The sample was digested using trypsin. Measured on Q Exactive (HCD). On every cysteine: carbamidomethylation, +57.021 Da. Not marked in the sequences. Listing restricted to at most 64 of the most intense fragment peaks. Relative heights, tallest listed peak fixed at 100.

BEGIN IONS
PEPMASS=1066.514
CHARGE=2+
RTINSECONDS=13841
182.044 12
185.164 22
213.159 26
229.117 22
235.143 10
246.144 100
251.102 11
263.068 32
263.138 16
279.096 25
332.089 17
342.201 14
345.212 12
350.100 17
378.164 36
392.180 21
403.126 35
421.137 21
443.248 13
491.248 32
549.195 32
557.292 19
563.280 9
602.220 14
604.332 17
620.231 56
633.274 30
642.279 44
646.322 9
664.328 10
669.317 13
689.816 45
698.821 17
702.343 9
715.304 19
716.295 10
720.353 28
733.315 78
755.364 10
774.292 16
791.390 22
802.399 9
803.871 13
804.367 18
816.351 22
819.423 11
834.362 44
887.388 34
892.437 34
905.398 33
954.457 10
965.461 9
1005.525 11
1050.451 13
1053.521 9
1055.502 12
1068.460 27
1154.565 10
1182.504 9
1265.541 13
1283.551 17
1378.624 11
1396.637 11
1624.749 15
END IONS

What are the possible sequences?
1. DM(+15.99)SAQALTAYNTLLDYVIN (very high, 99%)

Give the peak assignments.
185.164 (int. VI-CO) | 213.159 (int. VI) | 229.117 (y2-NH3) | 235.143 (int. YV-CO) | 246.144 (y2) | 251.102 (int. DY-CO) | 263.068 (b2) | 263.138 (int. YV) | 279.096 (int. DY) | 332.089 (b3-H2O) | 342.201 (int. LLD) | 345.212 (y3) | 350.100 (b3) | 378.164 (int. DYV) | 392.180 (int. LDY) | 403.126 (b4-H2O) | 421.137 (b4) | 443.248 (int. TLLD) | 491.248 (y4-NH3) | 549.195 (b5) | 602.220 (b6-H2O) | 620.231 (b6) | 669.317 (b7-CH4SO) | 715.304 (b7-H2O) | 716.295 (b7-NH3) | 733.315 (b7) | 816.351 (b8-H2O) | 834.362 (b8) | 887.388 (b9-H2O) | 905.398 (b9) | 1050.451 (b10-H2O) | 1068.460 (b10) | 1182.504 (b11) | 1265.541 (b12-H2O) | 1283.551 (b12) | 1378.624 (b13-H2O) | 1396.637 (b13) | 1624.749 (b15)

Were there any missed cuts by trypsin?
No missed cleavages.

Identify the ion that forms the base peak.
The peak at m/z 246.144 is y2: the last 2 residues (IN), charge 1+.